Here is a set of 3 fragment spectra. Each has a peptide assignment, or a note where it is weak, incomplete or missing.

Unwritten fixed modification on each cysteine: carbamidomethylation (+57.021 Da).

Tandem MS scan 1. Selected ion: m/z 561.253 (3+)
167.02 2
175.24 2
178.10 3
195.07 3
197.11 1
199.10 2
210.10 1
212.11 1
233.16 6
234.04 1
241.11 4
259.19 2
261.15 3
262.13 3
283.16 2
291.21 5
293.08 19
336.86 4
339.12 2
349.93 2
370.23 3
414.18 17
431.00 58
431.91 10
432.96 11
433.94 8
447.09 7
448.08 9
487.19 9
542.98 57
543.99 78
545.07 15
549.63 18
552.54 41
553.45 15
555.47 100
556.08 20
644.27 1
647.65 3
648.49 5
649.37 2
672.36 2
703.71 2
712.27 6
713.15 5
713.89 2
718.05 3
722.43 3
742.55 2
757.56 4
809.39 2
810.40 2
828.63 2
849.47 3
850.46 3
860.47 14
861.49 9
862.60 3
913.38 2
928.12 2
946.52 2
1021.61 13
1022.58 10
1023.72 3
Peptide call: EEEFNSHHVGHFGR - 0.99
Calculated mass: 1680.7393 Da
Fragment matches: b2-H2O = 241.11, b2 = 259.19, y6^2 = 336.86, y6 = 672.36, y12^2 = 712.27, y7 = 809.39, y8 = 946.52

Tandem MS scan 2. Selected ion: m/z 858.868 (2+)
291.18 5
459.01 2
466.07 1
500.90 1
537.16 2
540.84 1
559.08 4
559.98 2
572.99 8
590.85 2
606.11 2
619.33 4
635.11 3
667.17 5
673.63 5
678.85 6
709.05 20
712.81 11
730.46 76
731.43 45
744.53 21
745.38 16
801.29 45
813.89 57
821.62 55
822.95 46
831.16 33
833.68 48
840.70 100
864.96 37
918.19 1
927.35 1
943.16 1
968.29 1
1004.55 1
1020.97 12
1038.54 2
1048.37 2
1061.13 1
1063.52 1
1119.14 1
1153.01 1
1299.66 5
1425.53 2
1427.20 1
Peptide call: unassigned

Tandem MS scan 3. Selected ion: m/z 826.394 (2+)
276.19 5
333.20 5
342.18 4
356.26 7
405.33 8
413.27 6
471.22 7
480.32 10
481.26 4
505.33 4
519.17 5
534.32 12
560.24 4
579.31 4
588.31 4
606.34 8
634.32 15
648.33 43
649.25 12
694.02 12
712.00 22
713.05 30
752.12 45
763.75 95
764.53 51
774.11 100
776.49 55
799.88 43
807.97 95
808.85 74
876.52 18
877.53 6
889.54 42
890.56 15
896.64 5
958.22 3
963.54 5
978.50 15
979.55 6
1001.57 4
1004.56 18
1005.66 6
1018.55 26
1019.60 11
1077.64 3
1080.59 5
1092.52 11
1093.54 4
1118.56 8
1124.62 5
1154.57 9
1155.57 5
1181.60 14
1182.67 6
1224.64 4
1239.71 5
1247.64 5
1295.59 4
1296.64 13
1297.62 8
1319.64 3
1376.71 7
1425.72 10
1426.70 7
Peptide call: ILEDYELQNEETR - 0.99
Calculated mass: 1650.7737 Da
Fragment matches: y2 = 276.19, b3 = 356.26, y3 = 405.33, b4 = 471.22, y4 = 534.32, a5 = 606.34, b5 = 634.32, y5 = 648.33, y5 iso1 = 649.25, y6 = 776.49, b7 = 876.52, b7 iso1 = 877.53, y7 = 889.54, y7 iso1 = 890.56, y8-NH3 = 1001.57, b8 = 1004.56, b8 iso1 = 1005.66, y8 = 1018.55, y8 iso1 = 1019.60, b9 = 1118.56, y9 = 1181.60, y9 iso1 = 1182.67, b10 = 1247.64, y10 = 1296.64, y10 iso1 = 1297.62, b11 = 1376.71, y11 = 1425.72, y11 iso1 = 1426.70

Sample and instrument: In terms of species, the sample is from Saccharomyces cerevisiae. Digest: trypsin. These spectra were measured on Orbitrap Fusion. MS2 resolution: low (0.5 m/z tolerance).